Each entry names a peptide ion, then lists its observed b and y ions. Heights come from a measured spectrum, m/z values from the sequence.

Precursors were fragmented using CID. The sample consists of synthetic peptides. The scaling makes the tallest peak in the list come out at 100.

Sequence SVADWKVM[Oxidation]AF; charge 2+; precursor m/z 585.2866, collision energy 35
BEGIN PEAKS
[166.086,1] = y1
[187.108,24] = b2
[237.123,18] = y2
[258.145,12] = b3
[373.172,17] = b4
[384.159,13] = y3
[399.204,2] = y6(2+)
[467.229,7] = b8(2+)
[483.227,15] = y4
[492.236,39] = y8(2+)
[502.747,38] = b9(2+)
[541.771,5] = y9(2+)
[559.251,23] = b5
[611.322,30] = y5
[687.346,6] = b6
[786.414,17] = b7
[797.401,35] = y6
[912.428,28] = y7
[933.450,31] = b8
[983.466,100] = y8
[1004.487,12] = b9
END PEAKS

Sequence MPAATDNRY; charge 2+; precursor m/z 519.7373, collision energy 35
BEGIN PEAKS
[229.101,5] = b2
[300.138,13] = b3
[371.175,8] = b4
[405.691,1] = y7(2+)
[429.200,9] = b8(2+)
[452.225,33] = y3
[454.217,100] = y8(2+)
[472.222,4] = b5
[567.252,10] = y4
[587.249,20] = b6
[668.300,31] = y5
[739.337,20] = y6
[810.374,29] = y7
[907.427,17] = y8
END PEAKS

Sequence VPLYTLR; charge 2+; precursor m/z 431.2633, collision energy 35
BEGIN PEAKS
[197.128,5] = b2
[310.213,2] = b3
[333.203,2] = y5(2+)
[381.729,100] = y6(2+)
[389.251,5] = y3
[473.276,1] = b4
[552.314,13] = y4
[665.398,20] = y5
[762.451,7] = y6
END PEAKS

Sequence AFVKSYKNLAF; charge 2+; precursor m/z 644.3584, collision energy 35
BEGIN PEAKS
[219.113,32] = b2
[237.123,6] = y2
[296.676,1] = y5(2+)
[318.181,19] = b3
[350.207,1] = y3
[412.737,2] = b7(2+)
[446.276,8] = b4
[464.250,2] = y4
[469.758,10] = b8(2+)
[485.771,21] = y8(2+)
[526.300,21] = b9(2+)
[533.308,12] = b5
[535.306,36] = y9(2+)
[561.819,100] = b10(2+)
[592.345,11] = y5
[608.840,10] = y10(2+)
[696.372,33] = b6
[755.409,19] = y6
[824.466,25] = b7
[842.441,70] = y7
[938.509,6] = b8
[970.536,32] = y8
[1051.594,22] = b9
[1069.604,12] = y9
[1122.631,7] = b10
END PEAKS

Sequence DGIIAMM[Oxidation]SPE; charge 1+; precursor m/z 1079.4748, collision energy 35
BEGIN PEAKS
[332.145,2] = y3
[399.224,4] = b4
[470.261,3] = b5
[479.181,7] = y4
[601.301,7] = b6
[610.221,11] = y5
[681.258,20] = y6
[748.337,31] = b7
[794.342,13] = y7
[835.369,100] = b8
[907.426,2] = y8
[932.422,30] = b9
[964.448,3] = y9
END PEAKS

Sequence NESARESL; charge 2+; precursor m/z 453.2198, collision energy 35
BEGIN PEAKS
[132.102,1] = y1
[219.134,4] = y2
[244.093,40] = b2
[331.125,5] = b3
[331.677,2] = y6(2+)
[348.177,1] = y3
[387.672,16] = b7(2+)
[396.198,7] = y7(2+)
[402.162,2] = b4
[504.278,7] = y4
[558.263,3] = b5
[575.315,17] = y5
[662.347,100] = y6
[687.306,5] = b6
[774.338,7] = b7
END PEAKS